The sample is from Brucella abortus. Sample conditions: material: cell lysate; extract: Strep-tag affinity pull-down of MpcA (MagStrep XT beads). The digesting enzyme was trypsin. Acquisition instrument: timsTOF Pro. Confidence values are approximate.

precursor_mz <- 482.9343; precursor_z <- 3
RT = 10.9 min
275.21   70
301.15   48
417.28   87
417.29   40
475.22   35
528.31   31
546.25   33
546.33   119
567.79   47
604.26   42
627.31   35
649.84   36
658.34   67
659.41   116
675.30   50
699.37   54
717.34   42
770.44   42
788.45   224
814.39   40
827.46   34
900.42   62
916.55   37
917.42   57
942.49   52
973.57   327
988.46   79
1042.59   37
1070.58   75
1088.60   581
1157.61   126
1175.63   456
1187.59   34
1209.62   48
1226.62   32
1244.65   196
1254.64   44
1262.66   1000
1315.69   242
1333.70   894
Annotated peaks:
y2 +KK: 275.21
y4 +AA: 417.28
y5 +E: 546.33
y6 +I: 659.41
y7 +E: 788.45
y8 +K: 916.55
y9 +G: 973.57
y10 +N(+0.98): 1088.60
y11 +S: 1175.63
y12 +S: 1262.66
y13 +A: 1333.70
y5-H2O: 528.31
y7-H2O: 770.44
y10-H2O: 1070.58
y11-H2O: 1157.61
y12-H2O: 1244.65
y13-H2O: 1315.69
y13-H2O 2+: 658.34
Proposed peptides:
1. IASSN(+0.98)GKEIEAAKK [0.95]
Modified residues: deamidation on N5
Intensity explained: 83%
Cleavages seen: 11 of 13
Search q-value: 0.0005
Protein: Polyribonucleotide nucleotidyltransferase (pnp, Q57A96)
Location: 599-612
Protein's organism: Brucella abortus
Residues the ladder does not order: none